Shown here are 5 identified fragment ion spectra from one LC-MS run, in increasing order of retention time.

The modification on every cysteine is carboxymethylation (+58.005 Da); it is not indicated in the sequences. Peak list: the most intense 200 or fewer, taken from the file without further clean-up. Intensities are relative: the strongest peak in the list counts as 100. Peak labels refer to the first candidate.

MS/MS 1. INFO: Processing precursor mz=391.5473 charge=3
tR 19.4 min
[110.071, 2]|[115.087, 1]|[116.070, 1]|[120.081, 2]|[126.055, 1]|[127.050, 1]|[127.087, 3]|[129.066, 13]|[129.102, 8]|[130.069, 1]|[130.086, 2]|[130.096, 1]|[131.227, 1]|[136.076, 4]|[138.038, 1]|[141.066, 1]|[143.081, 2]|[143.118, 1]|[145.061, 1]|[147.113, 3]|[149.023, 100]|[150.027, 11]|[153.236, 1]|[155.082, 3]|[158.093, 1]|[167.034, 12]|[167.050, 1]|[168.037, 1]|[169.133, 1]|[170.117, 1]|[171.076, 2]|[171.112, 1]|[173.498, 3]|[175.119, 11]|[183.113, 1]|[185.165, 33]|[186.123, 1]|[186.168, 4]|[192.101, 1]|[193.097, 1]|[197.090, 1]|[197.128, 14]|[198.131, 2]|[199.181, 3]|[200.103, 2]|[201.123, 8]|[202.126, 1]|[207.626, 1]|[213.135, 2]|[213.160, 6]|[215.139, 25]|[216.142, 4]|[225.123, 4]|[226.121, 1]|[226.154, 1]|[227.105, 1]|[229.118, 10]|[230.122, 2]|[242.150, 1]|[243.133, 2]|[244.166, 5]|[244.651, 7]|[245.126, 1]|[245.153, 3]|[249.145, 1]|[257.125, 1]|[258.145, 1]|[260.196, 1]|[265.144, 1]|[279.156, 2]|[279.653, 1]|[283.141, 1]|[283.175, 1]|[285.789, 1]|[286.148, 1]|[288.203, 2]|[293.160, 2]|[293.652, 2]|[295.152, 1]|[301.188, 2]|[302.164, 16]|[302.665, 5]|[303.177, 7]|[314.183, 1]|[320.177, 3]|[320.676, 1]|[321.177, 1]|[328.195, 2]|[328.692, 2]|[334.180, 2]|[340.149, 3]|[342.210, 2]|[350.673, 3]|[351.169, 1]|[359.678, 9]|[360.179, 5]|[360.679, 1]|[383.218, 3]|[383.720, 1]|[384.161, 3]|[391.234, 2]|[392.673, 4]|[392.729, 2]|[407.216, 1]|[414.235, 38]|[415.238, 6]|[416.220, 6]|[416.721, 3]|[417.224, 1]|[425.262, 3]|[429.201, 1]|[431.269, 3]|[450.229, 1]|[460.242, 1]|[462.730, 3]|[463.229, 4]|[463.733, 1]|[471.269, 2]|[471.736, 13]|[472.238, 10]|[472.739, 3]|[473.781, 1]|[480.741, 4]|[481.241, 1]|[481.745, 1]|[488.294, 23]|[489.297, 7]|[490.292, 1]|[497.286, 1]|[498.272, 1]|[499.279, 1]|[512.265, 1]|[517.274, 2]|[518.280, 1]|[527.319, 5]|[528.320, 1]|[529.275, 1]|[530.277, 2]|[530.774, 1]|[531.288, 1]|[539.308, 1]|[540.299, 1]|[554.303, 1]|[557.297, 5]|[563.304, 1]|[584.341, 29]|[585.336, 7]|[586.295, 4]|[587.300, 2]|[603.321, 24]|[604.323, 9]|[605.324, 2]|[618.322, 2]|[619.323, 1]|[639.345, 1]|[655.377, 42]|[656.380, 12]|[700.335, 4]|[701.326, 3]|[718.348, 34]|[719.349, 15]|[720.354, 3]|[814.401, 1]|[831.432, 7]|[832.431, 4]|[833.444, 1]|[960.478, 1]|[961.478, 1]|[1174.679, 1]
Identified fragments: {"175.119": "y1+", "718.348": "y5+", "359.678": "y5++", "831.432": "y6+", "416.220": "y6++", "960.478": "y7+", "480.741": "y7++", "213.160": "b2+", "158.093": "y1-NH3+", "286.148": "y2-H2O+", "700.335": "y5-H2O+", "701.326": "y5-NH3+", "350.673": "y5-H2O++", "814.401": "y6-NH3+", "407.216": "y6-H2O++", "471.736": "y7-H2O++", "185.165": "a2+", "186.168": "a2+ isotope", "360.179": "y5++ isotope", "360.679": "y5++ 2nd isotope", "416.721": "y6++ isotope", "417.224": "y6++ 2nd isotope", "472.238": "y7-H2O++ isotope", "472.739": "y7-H2O++ 2nd isotope", "481.241": "y7++ isotope", "481.745": "y7++ 2nd isotope", "719.349": "y5+ isotope", "720.354": "y5+ 2nd isotope", "832.431": "y6+ isotope", "961.478": "y7+ isotope"}
Interpretation: VLELEERER [very high]
Theoretical neutral mass: 1171.6197 Da; Order not fixed by the main ion series: V1-L2, E5-E8

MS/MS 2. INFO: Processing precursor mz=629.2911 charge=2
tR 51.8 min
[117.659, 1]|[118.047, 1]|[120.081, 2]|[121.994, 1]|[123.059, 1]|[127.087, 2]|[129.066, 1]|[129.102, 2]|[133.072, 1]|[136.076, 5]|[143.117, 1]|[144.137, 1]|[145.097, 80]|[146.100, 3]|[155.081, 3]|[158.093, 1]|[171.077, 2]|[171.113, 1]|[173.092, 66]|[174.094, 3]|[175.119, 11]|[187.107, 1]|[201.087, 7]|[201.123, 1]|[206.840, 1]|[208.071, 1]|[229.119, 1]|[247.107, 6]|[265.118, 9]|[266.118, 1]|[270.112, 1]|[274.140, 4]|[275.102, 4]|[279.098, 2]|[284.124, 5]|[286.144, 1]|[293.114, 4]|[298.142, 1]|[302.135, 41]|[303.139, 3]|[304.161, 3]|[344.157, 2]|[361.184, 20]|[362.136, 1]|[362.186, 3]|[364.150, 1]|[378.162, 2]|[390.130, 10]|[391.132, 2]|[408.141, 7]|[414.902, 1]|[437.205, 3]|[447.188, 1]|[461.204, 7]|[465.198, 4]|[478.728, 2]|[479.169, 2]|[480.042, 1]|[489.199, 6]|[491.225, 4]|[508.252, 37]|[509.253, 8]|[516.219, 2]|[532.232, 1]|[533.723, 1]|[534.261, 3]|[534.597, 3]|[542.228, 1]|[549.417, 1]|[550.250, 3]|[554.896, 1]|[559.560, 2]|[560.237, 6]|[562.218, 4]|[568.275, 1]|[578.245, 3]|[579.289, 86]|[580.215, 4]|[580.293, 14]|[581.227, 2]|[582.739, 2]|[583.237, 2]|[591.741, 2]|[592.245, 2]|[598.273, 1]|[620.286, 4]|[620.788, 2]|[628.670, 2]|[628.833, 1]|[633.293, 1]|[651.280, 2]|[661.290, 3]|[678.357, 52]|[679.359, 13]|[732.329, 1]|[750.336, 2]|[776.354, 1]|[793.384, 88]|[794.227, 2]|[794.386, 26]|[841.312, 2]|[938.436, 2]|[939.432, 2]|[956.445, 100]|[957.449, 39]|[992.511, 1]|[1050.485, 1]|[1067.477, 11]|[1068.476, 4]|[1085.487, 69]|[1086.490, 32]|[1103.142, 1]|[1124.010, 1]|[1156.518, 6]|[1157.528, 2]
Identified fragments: {"175.119": "y1+", "304.161": "y2+", "361.184": "y3+", "508.252": "y4+", "579.289": "y5+", "678.357": "y6+", "793.384": "y7+", "956.445": "y8+", "478.728": "y8++", "1085.487": "y9+", "1156.518": "y10+", "173.092": "b2+", "302.135": "b3+", "465.198": "b4+", "750.336": "b7+", "158.093": "y1-NH3+", "344.157": "y3-NH3+", "491.225": "y4-NH3+", "776.354": "y7-NH3+", "938.436": "y8-H2O+", "1067.477": "y9-H2O+", "155.081": "b2-H2O+", "284.124": "b3-H2O+", "447.188": "b4-H2O+", "562.218": "b5-H2O+", "145.097": "a2+", "274.140": "a3+", "437.205": "a4+", "620.286": "precursor-H2O++", "143.117": "int. VA-CO", "171.113": "int. VA", "201.087": "int. AE", "265.118": "int. EY-CO", "275.102": "int. EY-H2O", "279.098": "int. YD", "293.114": "int. EY", "364.150": "int. AEY", "390.130": "int. EYD-H2O", "408.141": "int. EYD", "120.081": "immonium F", "136.076": "immonium Y", "146.100": "a2+ isotope", "174.094": "b2+ isotope", "303.139": "b3+ isotope", "362.186": "y3+ isotope", "391.132": "int. EYD-H2O isotope", "509.253": "y4+ isotope", "580.293": "y5+ isotope", "620.788": "precursor-H2O++ isotope", "679.359": "y6+ isotope", "794.386": "y7+ isotope", "939.432": "y8-H2O+ isotope", "957.449": "y8+ isotope", "1068.476": "y9-H2O+ isotope", "1086.490": "y9+ isotope", "1157.528": "y10+ isotope"}
Interpretation: TAEYDVAFGER [very high]
Theoretical neutral mass: 1256.5673 Da; Order not fixed by the main ion series: none

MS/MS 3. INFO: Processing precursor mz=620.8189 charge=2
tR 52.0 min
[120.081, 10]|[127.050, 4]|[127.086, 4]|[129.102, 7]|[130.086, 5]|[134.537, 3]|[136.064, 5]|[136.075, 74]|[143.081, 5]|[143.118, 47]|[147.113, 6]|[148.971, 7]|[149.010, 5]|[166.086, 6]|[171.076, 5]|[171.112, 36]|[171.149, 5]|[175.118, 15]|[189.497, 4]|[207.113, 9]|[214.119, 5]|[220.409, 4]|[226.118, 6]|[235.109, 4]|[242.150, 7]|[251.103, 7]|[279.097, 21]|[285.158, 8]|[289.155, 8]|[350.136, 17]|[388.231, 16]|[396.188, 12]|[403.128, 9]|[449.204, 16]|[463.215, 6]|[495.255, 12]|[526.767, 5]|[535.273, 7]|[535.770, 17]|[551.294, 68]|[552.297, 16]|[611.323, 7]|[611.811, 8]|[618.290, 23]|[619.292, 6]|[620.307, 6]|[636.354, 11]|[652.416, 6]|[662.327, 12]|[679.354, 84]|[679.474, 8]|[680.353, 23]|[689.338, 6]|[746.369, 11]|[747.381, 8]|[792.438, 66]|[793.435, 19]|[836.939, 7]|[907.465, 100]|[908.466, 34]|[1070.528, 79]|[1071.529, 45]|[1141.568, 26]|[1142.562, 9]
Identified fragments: {"175.118": "y1+", "388.231": "y3+", "551.294": "y4+", "679.354": "y5+", "792.438": "y6+", "907.465": "y7+", "1070.528": "y8+", "535.770": "y8++", "1141.568": "y9+", "171.112": "b2+", "449.204": "b4+", "662.327": "y5-NH3+", "526.767": "y8-H2O++", "143.118": "a2+", "611.811": "precursor-H2O++", "207.113": "int. AY-CO", "214.119": "int. NV", "235.109": "int. AY", "242.150": "int. LQ", "251.103": "int. YD-CO", "279.097": "int. YD", "350.136": "int. AYD", "136.075": "immonium Y", "552.297": "y4+ isotope", "680.353": "y5+ isotope", "793.435": "y6+ isotope", "908.466": "y7+ isotope", "1071.529": "y8+ isotope", "1142.562": "y9+ isotope"}
Interpretation: VAYDLQYNVR [very high]
Theoretical neutral mass: 1239.6248 Da; Order not fixed by the main ion series: N8-V9

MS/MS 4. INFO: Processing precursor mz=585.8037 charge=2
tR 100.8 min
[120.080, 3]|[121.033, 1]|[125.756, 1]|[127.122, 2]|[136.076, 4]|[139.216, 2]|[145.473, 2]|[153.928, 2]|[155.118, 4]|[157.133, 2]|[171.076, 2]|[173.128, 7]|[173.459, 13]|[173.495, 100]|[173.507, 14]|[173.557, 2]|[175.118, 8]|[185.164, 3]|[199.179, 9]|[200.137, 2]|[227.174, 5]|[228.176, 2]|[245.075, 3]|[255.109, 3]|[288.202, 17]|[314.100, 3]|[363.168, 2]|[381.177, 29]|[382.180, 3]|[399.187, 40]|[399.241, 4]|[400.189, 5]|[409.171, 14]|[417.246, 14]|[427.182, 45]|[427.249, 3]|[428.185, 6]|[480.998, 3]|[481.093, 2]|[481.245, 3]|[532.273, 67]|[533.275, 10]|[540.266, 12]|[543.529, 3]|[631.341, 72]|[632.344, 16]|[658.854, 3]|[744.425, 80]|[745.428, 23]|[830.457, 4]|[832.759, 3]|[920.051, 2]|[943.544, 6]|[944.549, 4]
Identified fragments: {"175.118": "y1+", "288.202": "y2+", "417.246": "y3+", "532.273": "y4+", "631.341": "y5+", "744.425": "y6+", "314.100": "b3+", "427.182": "b4+", "540.266": "b5+", "409.171": "b4-H2O+", "399.187": "a4+", "199.179": "int. IL-CO", "227.174": "int. IL", "245.075": "int. DE", "228.176": "int. IL isotope", "400.189": "a4+ isotope", "428.185": "b4+ isotope", "533.275": "y4+ isotope", "632.344": "y5+ isotope", "745.428": "y6+ isotope"}
Interpretation: [Gln->pyro-Glu]-QDSILVDELR [very high]
Theoretical neutral mass: 1169.5928 Da; Order not fixed by the main ion series: Q1-S3

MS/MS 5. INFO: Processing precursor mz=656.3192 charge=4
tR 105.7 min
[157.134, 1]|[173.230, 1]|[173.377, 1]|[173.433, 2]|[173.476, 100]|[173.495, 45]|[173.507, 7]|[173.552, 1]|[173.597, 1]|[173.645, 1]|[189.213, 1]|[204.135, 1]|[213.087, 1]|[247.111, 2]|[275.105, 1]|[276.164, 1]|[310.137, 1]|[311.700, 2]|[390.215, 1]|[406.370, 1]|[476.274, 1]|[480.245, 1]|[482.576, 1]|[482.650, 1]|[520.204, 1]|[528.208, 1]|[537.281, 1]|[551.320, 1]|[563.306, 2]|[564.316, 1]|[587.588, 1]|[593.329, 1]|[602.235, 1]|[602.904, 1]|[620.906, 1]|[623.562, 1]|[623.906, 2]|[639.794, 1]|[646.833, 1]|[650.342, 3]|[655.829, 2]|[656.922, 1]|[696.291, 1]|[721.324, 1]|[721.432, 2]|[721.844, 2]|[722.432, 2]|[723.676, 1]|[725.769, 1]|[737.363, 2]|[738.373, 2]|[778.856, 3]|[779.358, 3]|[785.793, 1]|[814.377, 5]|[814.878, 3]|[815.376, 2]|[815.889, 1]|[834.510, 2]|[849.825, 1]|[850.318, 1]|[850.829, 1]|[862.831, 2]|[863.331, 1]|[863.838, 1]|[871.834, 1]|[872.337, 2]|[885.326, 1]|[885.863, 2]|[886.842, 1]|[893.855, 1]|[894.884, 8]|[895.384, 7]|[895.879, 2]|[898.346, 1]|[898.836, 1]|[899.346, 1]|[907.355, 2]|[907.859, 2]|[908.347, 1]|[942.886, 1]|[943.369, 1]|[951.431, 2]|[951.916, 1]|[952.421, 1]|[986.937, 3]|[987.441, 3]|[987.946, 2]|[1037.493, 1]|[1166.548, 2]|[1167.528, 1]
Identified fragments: {"204.135": "y2+", "390.215": "y3+", "537.281": "y4+", "1166.548": "y9+", "778.856": "y12++", "814.377": "y13++", "894.884": "y14++", "951.431": "y15++", "986.937": "y16++", "723.676": "y18+++", "551.320": "b5+", "276.164": "b5++", "721.432": "b7+", "834.510": "b8+", "722.432": "b7+ isotope", "779.358": "y12++ isotope", "814.878": "y13++ isotope", "815.376": "y13++ 2nd isotope", "895.384": "y14++ isotope", "895.879": "y14++ 2nd isotope", "987.441": "y16++ isotope", "987.946": "y16++ 2nd isotope"}
Interpretation: LKPDPVALCADFQEDEQKFWGK [high]
Theoretical neutral mass: 2621.2472 Da; Order not fixed by the main ion series: L1-D4, D11-Q13, E14-K18, G21-K22

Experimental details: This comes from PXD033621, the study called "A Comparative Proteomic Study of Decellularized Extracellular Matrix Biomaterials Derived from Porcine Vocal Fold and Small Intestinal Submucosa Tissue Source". The sample analysed here came from Sus scrofa. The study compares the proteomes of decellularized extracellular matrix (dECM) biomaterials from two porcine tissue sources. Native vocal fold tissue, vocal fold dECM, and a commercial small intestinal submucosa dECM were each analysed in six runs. Vocal fold dECM made by NaCl lysis, nuclease and isopropanol washes, then cryomilling. Lysates run as a single stacking gel band, reduced with DTT, alkylated with iodoacetic acid, trypsin digested. Nano-LC C18 3 h gradient, Orbitrap Fusion, HCD top speed. Conditions of this sample: material: small intestinal submucosa; treatment: decellularized (commercial). Proteolysis: trypsin. Tandem mass spectra were obtained on Orbitrap Fusion.